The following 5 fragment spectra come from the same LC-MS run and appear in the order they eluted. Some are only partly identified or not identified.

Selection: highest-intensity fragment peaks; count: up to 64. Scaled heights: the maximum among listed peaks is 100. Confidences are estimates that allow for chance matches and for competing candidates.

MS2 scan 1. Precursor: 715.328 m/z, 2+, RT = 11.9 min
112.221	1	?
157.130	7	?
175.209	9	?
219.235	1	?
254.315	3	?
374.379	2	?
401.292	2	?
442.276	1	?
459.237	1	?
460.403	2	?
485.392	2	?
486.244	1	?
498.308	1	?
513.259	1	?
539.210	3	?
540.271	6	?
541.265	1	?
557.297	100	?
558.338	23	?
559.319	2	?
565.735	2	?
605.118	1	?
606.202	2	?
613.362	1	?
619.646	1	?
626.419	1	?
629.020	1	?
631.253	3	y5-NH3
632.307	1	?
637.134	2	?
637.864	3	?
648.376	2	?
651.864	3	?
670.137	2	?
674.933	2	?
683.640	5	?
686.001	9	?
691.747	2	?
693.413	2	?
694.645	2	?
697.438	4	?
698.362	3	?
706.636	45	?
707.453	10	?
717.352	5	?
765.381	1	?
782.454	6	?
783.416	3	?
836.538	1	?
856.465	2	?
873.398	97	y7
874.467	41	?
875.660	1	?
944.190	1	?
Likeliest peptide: RPSTDPQPC[Carbamidomethyl]SER 0.60

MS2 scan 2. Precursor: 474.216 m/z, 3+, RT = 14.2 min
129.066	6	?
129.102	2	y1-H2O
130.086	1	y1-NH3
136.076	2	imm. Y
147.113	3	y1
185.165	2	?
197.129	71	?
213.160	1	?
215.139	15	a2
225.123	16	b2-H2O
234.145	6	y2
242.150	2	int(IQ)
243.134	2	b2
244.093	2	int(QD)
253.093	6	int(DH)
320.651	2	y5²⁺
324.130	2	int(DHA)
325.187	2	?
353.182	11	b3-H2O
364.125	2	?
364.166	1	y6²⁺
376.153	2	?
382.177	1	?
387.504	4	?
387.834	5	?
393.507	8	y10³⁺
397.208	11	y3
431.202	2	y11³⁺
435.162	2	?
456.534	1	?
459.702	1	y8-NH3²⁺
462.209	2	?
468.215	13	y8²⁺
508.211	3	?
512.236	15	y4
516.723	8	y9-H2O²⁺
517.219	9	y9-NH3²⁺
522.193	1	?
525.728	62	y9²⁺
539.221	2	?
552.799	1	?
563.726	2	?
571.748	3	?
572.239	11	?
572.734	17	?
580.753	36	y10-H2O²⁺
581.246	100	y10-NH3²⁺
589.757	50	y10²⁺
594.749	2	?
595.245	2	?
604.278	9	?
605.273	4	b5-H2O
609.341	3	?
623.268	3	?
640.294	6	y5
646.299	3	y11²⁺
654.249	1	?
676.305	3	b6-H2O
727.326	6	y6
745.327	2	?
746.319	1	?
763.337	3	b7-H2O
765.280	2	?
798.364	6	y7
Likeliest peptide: EIQDHASQDYSK 0.99

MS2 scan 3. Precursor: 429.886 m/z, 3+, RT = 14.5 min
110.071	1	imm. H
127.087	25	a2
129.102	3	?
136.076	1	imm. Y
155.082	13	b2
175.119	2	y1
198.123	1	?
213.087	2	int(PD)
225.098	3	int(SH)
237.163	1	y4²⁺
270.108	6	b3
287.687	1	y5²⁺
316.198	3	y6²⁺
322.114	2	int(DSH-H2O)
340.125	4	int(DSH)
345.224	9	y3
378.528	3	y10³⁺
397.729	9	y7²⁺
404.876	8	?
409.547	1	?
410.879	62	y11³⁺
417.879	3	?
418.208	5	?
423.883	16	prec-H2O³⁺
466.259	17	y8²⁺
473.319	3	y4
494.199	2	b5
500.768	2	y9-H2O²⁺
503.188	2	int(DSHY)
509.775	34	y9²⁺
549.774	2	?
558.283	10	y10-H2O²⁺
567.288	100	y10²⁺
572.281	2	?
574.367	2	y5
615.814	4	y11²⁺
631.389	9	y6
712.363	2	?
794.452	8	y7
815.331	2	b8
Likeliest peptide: GPDSHYGTKGLR 0.99

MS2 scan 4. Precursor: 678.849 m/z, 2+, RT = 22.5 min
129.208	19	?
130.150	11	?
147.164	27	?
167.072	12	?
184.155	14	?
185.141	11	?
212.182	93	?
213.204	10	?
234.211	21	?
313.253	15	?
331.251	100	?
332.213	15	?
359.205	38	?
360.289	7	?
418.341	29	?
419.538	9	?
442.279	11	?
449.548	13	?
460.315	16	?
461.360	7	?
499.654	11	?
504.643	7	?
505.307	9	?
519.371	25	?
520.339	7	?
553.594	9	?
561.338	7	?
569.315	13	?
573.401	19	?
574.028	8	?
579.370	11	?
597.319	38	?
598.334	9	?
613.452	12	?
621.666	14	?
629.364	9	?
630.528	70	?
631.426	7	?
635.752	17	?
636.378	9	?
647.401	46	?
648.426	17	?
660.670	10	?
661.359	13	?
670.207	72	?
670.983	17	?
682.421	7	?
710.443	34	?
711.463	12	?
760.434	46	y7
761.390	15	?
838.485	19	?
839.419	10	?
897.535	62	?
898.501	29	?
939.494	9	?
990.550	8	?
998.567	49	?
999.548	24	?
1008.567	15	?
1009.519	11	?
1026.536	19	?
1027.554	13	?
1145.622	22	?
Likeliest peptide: PNFTHIQTSPSK 0.60

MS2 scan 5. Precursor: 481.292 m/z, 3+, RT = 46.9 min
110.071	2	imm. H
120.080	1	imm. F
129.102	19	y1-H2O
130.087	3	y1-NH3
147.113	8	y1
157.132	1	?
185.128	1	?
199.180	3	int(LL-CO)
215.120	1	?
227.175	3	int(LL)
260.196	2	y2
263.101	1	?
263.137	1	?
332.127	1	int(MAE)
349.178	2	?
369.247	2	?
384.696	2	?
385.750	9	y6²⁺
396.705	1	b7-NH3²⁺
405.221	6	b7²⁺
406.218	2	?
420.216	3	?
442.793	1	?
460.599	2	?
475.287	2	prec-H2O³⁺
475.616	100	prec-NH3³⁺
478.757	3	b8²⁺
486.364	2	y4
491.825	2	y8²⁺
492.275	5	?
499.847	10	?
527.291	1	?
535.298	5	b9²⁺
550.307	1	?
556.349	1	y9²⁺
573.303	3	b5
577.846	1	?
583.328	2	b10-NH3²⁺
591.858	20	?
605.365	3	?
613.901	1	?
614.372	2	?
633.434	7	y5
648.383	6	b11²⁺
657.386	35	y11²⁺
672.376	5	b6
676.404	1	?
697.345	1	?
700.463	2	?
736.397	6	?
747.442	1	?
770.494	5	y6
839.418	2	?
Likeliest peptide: KMAELVHFLLLK 0.99

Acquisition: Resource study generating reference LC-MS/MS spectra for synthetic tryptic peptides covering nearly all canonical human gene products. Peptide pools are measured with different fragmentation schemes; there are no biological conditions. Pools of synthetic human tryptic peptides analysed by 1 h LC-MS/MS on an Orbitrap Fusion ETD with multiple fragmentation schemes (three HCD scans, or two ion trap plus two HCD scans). Experimental condition: run type: standard. The fragments were produced by HCD. Sample: chemically synthesised peptides.